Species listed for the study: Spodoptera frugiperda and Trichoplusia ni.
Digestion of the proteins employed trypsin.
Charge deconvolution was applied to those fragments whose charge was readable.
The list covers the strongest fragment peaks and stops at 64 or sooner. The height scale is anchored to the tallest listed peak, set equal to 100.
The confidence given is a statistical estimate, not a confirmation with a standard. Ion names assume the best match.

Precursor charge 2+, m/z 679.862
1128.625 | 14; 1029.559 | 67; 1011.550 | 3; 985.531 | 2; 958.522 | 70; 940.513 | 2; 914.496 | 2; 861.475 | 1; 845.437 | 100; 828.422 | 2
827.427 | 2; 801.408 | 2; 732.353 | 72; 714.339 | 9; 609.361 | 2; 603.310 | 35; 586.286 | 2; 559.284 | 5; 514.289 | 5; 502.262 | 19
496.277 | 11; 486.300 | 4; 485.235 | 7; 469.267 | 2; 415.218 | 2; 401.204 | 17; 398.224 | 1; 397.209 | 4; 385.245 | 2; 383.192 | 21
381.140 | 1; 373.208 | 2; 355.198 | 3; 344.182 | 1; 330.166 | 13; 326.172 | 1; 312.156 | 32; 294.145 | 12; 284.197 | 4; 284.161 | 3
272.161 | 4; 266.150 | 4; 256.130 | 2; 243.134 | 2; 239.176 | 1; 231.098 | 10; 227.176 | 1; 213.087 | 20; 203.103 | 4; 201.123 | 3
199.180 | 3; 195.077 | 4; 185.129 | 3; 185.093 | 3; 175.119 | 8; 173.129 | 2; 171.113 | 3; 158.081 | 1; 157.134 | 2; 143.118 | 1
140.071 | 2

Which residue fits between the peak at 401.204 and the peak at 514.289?
Subtraction gives 113.085, which matches the residue mass of leucine or isoleucine (L/I) (113.084).

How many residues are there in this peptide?
12 residues.

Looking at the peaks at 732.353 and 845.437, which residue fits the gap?
The spacing of 113.084 matches leucine or isoleucine (L/I), whose residue mass is 113.084.

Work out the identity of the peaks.
y1 at 175.119, y4 at 502.262, y5 at 603.310, y6 at 732.353, y7 at 845.437, y8 at 958.522, y9 at 1029.559, y10 at 1128.625, b2 at 231.098, b3 at 330.166, b4 at 401.204, b5 at 514.289, y4-NH3 at 485.235, y5-NH3 at 586.286, y6-H2O at 714.339, y7-H2O at 827.427, y8-H2O at 940.513, y9-H2O at 1011.550, b2-H2O at 213.087, b3-H2O at 312.156, b4-H2O at 383.192, b5-H2O at 496.277, b6-H2O at 609.361, a2 at 203.103, a4 at 373.208, int. VA-CO at 143.118, int. AL-CO at 157.134, int. VA at 171.113, int. TV-CO at 173.129, int. AL at 185.129, int. LI-CO at 199.180, int. TV at 201.123, int. LI at 227.176, int. IE at 243.134, int. TVA at 272.161, int. VAL at 284.197, int. IET-H2O at 326.172, int. IET at 344.182, int. TVAL at 385.245

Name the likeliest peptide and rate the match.
ETVALIETPTER
Conf.: 99%

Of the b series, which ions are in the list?
b2, b3, b4 and b5.

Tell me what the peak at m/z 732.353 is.
The signal at m/z 732.353 is annotated y6: the last 6 residues (ETPTER), charge 1+.

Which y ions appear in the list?
y1, y4, y5, y6, y7, y8, y9 and y10.